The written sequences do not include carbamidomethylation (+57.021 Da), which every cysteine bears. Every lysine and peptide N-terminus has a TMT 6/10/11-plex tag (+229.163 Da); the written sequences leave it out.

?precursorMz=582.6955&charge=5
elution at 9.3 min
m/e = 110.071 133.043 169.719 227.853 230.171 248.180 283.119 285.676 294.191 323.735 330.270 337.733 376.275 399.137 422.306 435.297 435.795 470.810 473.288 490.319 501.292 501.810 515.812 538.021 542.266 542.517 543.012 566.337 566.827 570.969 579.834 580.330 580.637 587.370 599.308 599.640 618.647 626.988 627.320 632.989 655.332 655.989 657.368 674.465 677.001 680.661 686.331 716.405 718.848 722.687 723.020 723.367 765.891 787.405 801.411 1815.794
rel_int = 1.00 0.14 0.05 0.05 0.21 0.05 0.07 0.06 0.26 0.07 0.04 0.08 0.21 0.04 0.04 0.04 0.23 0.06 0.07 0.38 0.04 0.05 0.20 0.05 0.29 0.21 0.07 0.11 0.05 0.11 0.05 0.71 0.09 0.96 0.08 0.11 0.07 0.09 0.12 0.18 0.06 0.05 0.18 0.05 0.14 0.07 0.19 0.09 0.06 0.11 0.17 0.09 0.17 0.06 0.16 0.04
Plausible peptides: {"SKPVCEPGCGAHGTCHEPNK": "almost certain"}
Mass error: +2.1 ppm
Backbone bonds with an ion: 15 of 19
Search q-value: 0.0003
Source protein: Wnt inhibitory factor 1 (WIF1, Q9Y5W5)
Position in protein: 306-325
Taxon: Homo sapiens
Order not shown by the fragments: S1-K2, P3-V4, P7-G8, H12-G13
Peak annotations: 110.07 -> imm(H); 587.37 -> y3; 580.33 -> b6^2+; 490.32 -> y2; 294.19 -> y3^2+; 435.80 -> b4^2+; 230.17 -> tag ion; 376.28 -> y1; 515.81 -> b5^2+; 686.33 -> b15^3+; 657.37 -> b8^2+; 632.99 -> b14^3+; 765.89 -> b10^2+; 801.41 -> b11^2+; 133.04 -> imm(C(cam)); 599.64 -> b13^3+ 13C; 716.41 -> y4; 337.73 -> b2^2+; 599.31 -> b13^3+; 473.29 -> y2-17; 718.85 -> y11^2+; 285.68 -> y3-17^2+; 674.47 -> b2

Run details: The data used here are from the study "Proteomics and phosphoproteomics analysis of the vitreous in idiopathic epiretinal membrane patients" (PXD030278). Species: Homo sapiens. Proteins were digested with trypsin. Acquired on Orbitrap Exploris 480 with HCD.